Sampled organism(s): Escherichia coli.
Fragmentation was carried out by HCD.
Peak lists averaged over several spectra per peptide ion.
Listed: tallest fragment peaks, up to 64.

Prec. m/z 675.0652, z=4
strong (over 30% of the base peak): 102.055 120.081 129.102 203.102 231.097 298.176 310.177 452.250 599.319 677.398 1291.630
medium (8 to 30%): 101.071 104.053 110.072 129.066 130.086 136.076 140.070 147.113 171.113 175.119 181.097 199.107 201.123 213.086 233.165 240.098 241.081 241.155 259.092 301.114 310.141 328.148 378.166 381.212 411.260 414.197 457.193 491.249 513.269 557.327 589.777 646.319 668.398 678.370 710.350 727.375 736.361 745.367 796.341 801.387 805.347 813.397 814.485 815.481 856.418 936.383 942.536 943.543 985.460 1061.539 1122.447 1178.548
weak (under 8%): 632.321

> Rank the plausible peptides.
{"TEFLFM[+15.9949]DRDTLPTEEEQFAAYK": "98%"}

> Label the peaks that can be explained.
147.113  y1
310.177  y2
381.212  y3
452.250  y4
599.319  y5
727.375  y6
856.418  y7
985.460  y8
231.097  b2
378.166  b3
491.249  b4
129.102  y1-H2O
130.086  y1-NH3
710.350  y6-NH3
213.086  b2-H2O
203.102  a2
310.141  PTE-H2O internal
328.148  PTE internal
457.193  PTEE internal
101.071  Q immonium
102.055  E immonium
104.053  M immonium
120.081  F immonium
136.076  Y immonium

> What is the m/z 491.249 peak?
That peak, m/z 491.249, is b4: the first 4 residues (TEFL), charge 1+.

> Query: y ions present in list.
y1, y2, y3, y4, y5, y6, y7 and y8.

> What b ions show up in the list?
b2, b3 and b4.